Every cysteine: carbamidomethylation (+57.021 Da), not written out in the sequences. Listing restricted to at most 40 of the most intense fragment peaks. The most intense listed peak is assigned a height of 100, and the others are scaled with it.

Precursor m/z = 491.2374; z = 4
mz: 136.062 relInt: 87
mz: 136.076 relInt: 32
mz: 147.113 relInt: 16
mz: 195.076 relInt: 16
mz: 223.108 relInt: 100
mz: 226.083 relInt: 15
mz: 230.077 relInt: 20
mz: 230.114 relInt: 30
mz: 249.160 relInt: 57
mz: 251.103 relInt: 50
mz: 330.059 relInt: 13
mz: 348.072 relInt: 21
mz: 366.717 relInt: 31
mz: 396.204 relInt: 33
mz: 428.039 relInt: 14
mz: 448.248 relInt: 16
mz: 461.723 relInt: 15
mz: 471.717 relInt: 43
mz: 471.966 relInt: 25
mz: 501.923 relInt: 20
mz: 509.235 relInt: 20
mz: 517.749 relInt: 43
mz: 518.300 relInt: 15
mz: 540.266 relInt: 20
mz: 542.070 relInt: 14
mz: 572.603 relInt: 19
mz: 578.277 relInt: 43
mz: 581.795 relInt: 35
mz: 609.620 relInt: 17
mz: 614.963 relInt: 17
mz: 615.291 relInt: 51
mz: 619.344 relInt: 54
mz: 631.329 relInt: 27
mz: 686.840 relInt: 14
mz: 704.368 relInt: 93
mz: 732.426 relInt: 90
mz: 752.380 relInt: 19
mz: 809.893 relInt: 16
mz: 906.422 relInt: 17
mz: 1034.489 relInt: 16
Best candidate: TQNDNQVKQDSERQGSK
Match confidence: 99%
Calculated monoisotopic mass: 1960.9199 Da
Matched intensity: 36%
Cleavages seen: 10 of 16
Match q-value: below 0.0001
Stretches of unproven order: T1-Q2, N5-Q6, E12-S16
Annotated peaks:
mz,ion
147.113,y1
704.368,y6
396.204,y7(2+)
906.422,y8
1034.489,y9
517.749,y9(2+)
581.795,y10(2+)
631.329,y11(2+)
752.380,y13(2+)
501.923,y13(3+)
809.893,y14(2+)
540.266,y14(3+)
578.277,y15(3+)
230.114,b2
509.235,y9-NH3(2+)
686.840,y12-NH3(2+)

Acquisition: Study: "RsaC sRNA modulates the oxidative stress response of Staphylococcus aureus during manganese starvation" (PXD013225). The biological source of the sample is Staphylococcus aureus. The sample: material: cytoplasmic proteins; method: label-free nanoLC-MS/MS. The sample was digested using trypsin.